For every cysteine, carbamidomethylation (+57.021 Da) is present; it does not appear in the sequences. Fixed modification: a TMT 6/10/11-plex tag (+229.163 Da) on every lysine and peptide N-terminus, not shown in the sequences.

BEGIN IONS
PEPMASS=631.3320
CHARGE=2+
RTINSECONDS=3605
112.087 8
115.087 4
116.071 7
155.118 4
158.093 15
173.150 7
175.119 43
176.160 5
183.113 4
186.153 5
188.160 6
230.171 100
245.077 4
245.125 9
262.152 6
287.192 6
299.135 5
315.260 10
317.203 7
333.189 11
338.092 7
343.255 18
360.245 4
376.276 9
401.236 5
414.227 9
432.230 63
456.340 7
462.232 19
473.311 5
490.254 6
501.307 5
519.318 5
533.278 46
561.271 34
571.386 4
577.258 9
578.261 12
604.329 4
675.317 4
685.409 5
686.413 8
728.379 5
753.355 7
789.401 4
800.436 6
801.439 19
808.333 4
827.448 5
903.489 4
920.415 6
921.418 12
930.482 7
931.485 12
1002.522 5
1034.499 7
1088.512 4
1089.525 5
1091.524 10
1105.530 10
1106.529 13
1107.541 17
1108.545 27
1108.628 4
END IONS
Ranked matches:
1. LLNDDEASR (99%)
Modifications: only the fixed ones | Formula: C49[13C]4H89N14[15N]O20 | Monoisotopic mass: 1260.6513 Da | Matched intensity: 36% | Source protein: Pleiotropic ABC efflux transporter of multiple drugs (PDR5, P33302) | Residues: 468-476 | Species: Saccharomyces cerevisiae | Measured neutral mass: 1260.649 Da
Explained peaks: 230.171 = cleaved tag; 175.119 = y1; 462.232 = y4; 343.255 = b1; 158.093 = y1-NH3; 333.189 = y3; 315.260 = a1; 577.258 = y5; 245.125 = y2-NH3; 112.087 = R-NH3 immonium; 456.340 = b2; 800.436 = b5; 262.152 = y2; 685.409 = b4

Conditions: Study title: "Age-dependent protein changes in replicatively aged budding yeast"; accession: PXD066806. The sample was sourced from Saccharomyces cerevisiae. Sample details: strain: BY4743 (diploid); material: isolated nuclei. Enzyme used for proteolysis: trypsin. Instrument: Q Exactive.